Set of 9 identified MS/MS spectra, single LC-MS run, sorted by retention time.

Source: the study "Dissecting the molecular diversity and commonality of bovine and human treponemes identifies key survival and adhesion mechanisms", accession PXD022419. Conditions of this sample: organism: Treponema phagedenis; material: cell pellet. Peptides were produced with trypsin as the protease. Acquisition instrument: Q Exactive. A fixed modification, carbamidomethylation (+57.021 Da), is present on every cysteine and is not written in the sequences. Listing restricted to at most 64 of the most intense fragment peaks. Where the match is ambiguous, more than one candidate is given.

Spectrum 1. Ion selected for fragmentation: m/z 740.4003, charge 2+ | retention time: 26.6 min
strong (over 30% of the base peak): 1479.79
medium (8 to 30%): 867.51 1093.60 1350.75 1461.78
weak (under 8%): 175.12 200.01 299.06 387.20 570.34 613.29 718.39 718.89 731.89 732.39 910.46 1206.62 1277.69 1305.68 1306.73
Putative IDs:
  ETRPEPVTPGAAVR (90%)
Fragment ions: prec at 1479.79, y13 at 1350.75, y11 at 1093.60, y9 at 867.51, a13 at 1277.69, y1 at 175.12, b3 at 387.20, b8 at 910.46, b5 at 613.29, b12 at 1206.62, y6 at 570.34, b13 at 1305.68

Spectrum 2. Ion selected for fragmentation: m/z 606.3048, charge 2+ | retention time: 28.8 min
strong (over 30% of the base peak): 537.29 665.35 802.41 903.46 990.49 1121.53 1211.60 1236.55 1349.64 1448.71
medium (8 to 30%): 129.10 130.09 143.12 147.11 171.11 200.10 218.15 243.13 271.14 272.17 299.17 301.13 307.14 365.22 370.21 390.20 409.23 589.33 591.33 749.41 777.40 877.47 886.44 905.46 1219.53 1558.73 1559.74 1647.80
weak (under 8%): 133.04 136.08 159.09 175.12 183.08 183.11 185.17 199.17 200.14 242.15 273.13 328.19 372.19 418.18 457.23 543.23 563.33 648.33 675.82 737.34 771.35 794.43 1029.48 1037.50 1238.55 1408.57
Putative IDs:
  RYVTAWQCK (90%)
Fragment ions: prec at 1211.60, b7 at 905.46, b6 at 777.40, b5 at 591.33, a7 at 877.47, a6 at 749.41, y1 at 147.11, y2 at 307.14, y1-H2O at 129.10, y1-NH3 at 130.09, Imm-W at 159.09, Imm-Y at 136.08, y3-NH3 at 418.18, Imm-C(cam) at 133.04, a5 at 563.33
Apparently also in the isolation window: VAAQVIDMSTHQGAHPR (3+, m/z 606.64): b2 at 171.11, y1 at 175.12, b3 at 242.15, y2 at 272.17, b4 at 370.21, y3 at 409.23, y5 at 537.29, y6 at 665.35, y7 at 802.41, y8 at 903.46, y9 at 990.49, y10 at 1121.53, y11 at 1236.55, y12 at 1349.64, y13 at 1448.71, y15 at 1647.80

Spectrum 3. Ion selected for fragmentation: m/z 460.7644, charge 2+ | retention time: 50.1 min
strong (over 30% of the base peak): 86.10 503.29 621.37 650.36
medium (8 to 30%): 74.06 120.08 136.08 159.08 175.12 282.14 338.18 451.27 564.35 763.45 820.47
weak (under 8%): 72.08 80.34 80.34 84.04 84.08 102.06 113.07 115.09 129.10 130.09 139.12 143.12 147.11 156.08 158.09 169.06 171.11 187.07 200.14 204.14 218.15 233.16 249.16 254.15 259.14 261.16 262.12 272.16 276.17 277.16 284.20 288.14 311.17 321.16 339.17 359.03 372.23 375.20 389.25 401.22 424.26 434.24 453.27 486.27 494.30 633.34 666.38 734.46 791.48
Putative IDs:
  EGLGLLYR (99%)
Fragment ions: Imm-L/I at 86.10, y5 at 621.37, y3 at 451.27, y1 at 175.12, Imm-Y at 136.08, a2 at 159.08, y2 at 338.18, y4 at 564.35, b3-H2O at 282.14, int(GL-CO) at 143.12, b4-H2O at 339.17, a3 at 272.16, b2 at 187.07, y2-NH3 at 321.16, b2-H2O at 169.06, int(GL) at 171.11, Imm-E-H2O at 84.04, y7 at 791.48, a1 at 102.06, y6 at 734.46, y1-NH3 at 158.09, int(LY-CO) at 249.16, y3-NH3 at 434.24, int(LY) at 277.16, int(LGL) at 284.20
Apparently also in the isolation window: TGLFNLTR (2+, m/z 461.26): y2 at 276.17, y3 at 389.25, y4 at 503.29, y5 at 650.36, y6 at 763.45, y7 at 820.47

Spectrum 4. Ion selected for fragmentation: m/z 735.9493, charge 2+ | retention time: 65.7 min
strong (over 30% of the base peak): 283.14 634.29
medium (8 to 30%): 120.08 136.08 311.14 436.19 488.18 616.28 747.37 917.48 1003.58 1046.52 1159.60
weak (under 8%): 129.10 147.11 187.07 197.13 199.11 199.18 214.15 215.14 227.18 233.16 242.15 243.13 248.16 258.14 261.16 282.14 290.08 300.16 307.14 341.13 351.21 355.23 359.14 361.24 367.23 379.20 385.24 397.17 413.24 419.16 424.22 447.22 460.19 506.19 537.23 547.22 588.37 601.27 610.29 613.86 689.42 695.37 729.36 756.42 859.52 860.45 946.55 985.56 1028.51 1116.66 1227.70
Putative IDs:
  ILQLGSGLTNLITK (90%)
Fragment ions: y10 at 1003.58, y11 at 1116.66, b3 at 355.23, a2 at 199.18, y6 at 689.42, y9 at 946.55, b2 at 227.18, y1-H2O at 129.10, y8 at 859.52, y1 at 147.11, y12-NH3 at 1227.70, y12-H2O++ at 613.86, y2 at 248.16, y10-H2O at 985.56, y5 at 588.37, y3 at 361.24
Apparently also in the isolation window: YFLEGIIPTCEK (2+, m/z 735.37): b2 at 311.14, b3 at 424.22, y3 at 436.19, y4 at 537.23, b5 at 610.29, y5 at 634.29, y6 at 747.37, y7 at 860.45, y8 at 917.48, y9 at 1046.52, y10 at 1159.60

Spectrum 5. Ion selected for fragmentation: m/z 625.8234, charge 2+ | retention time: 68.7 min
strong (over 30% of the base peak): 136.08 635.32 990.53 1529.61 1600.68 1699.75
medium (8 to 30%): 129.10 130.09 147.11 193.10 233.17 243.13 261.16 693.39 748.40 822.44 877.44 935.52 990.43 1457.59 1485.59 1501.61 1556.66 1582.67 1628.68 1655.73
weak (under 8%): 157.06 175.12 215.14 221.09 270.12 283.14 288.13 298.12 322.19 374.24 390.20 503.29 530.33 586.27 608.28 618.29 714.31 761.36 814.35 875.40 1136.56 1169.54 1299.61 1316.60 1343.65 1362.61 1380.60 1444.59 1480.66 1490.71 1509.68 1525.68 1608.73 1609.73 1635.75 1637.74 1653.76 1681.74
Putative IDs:
  EWIEYLIER (90%)
Fragment ions: Imm-Y at 136.08, y6 at 822.44, y7 at 935.52, y5 at 693.39, y1 at 175.12, y4 at 530.33, a2 at 288.13, b2-H2O at 298.12
Apparently also in the isolation window: LFLEIPSEFR (2+, m/z 625.85): b2 at 261.16, y2 at 322.19, b3 at 374.24, b4 at 503.29, y5 at 635.32, y6 at 748.40, y7 at 877.44, y8 at 990.53

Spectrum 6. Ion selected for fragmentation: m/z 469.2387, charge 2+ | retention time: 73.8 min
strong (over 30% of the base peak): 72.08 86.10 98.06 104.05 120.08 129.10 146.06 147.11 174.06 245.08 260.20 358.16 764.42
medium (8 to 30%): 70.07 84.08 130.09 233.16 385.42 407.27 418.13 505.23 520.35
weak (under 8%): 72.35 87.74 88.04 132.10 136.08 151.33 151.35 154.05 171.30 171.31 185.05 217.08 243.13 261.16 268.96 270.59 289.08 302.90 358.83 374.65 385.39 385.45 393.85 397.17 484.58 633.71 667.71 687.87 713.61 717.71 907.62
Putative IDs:
  (ac)-MDELFIK (99%)
Fragment ions: a1 at 146.06, Imm-M at 104.05, Imm-L/I at 86.10, int(DEL) at 358.16, int(DE) at 245.08, Imm-F at 120.08, b1 at 174.06, y1 at 147.11, y6 at 764.42, y1-H2O at 129.10, y2 at 260.20, y1-NH3 at 130.09, y3 at 407.27, y4 at 520.35, int(DELF) at 505.23, Imm-K-NH3 at 84.08, int(LF-CO) at 233.16, b3 at 418.13, int(LF) at 261.16, Imm-D at 88.04, b2 at 289.08, int(EL) at 243.13, int(DE-CO) at 217.08

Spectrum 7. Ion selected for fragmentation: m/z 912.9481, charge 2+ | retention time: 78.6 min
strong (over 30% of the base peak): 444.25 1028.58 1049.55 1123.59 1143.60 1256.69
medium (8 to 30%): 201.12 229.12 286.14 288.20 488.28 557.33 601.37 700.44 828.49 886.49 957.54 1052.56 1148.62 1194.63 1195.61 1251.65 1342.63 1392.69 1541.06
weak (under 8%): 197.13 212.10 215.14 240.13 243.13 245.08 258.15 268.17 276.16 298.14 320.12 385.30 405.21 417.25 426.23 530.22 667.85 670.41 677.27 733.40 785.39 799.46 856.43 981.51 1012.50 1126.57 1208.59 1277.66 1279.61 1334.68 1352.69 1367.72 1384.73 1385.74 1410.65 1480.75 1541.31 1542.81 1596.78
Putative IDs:
  DLGFDEVYSELLPAEK (99%)
Fragment ions: y4 at 444.25, y9 at 1049.55, a2 at 201.12, y8 at 886.49, y10 at 1148.62, b3 at 286.14, b2 at 229.12, y5 at 557.33, y12 at 1392.69, y14 at 1596.78, a3 at 258.15, int(PAE) at 298.14, int(GFD) at 320.12, y2 at 276.16, y4-H2O at 426.23, y7 at 799.46, y11 at 1277.66, y6 at 670.41, b5-H2O at 530.22, b6 at 677.27
Apparently also in the isolation window: APVAGSIHFTAAAGTQIDAEQVLAEIR (3+, m/z 912.82): b3 at 268.17, y2 at 288.20, y3 at 417.25, y4 at 488.28, y5 at 601.37, y6 at 700.44, b8 at 733.40, y7 at 828.49, y8 at 957.54, b10 at 981.51, y9 at 1028.58, b11 at 1052.56, b12 at 1123.59, y10 at 1143.60, b13 at 1194.63, b14 at 1251.65, y11 at 1256.69, b15 at 1352.69, y12 at 1384.73, b16 at 1480.75, y14 at 1542.81

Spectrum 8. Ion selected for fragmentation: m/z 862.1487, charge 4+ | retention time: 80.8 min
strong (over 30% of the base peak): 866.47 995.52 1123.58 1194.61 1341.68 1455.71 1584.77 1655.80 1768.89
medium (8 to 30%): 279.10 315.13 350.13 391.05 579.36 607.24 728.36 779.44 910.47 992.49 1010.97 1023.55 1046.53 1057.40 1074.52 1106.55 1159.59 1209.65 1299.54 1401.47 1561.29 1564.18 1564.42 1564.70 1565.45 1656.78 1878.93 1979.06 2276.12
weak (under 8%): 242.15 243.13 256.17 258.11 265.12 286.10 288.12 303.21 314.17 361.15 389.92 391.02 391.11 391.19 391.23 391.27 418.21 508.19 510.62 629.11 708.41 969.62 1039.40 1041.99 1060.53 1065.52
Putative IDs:
  AYDAGEYDTAIEYSQLAENFAQESAEYIKR (99%)
Fragment ions: y14 at 1655.80, y15 at 1768.89, y8 at 995.52, y9 at 1123.58, y10 at 1194.61, y7 at 866.47, y13 at 1584.77, y12 at 1455.71, y11 at 1341.68, b3 at 350.13, y4 at 579.36, y16-H2O at 1878.93, y6 at 779.44, b12 at 1299.54, b10 at 1057.40, int(YD) at 279.10, y9-NH3 at 1106.55, b6 at 607.24, int(AEN) at 315.13, y12++ at 728.36, y17++ at 992.49, b10-H2O at 1039.40, int(IE) at 243.13, int(QE) at 258.11, y2 at 303.21, y18-NH3++ at 1065.52, y5 at 708.41, int(DTA) at 288.12, int(AIE) at 314.17, int(QL) at 242.15

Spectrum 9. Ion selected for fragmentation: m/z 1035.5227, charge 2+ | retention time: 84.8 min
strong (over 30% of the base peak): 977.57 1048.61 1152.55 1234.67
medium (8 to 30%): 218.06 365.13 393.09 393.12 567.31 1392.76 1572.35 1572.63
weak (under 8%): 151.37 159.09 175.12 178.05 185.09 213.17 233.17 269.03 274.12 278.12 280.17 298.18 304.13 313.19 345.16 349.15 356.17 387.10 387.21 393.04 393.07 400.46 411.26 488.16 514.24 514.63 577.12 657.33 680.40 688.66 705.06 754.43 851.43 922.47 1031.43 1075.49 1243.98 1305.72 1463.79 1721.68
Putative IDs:
  GCFLEASAWAPSLISSFVK (99%)
Fragment ions: y9 at 977.57, y10 at 1048.61, y11 at 1234.67, y5 at 567.31, b2 at 218.06, y13 at 1392.76, b3 at 365.13, y14 at 1463.79, y12 at 1305.72, y6 at 680.40, int(PSLI) at 411.26, int(PSL) at 298.18, int(SAW) at 345.16, int(PSL-H2O) at 280.17, int(PS) at 185.09, Imm-W at 159.09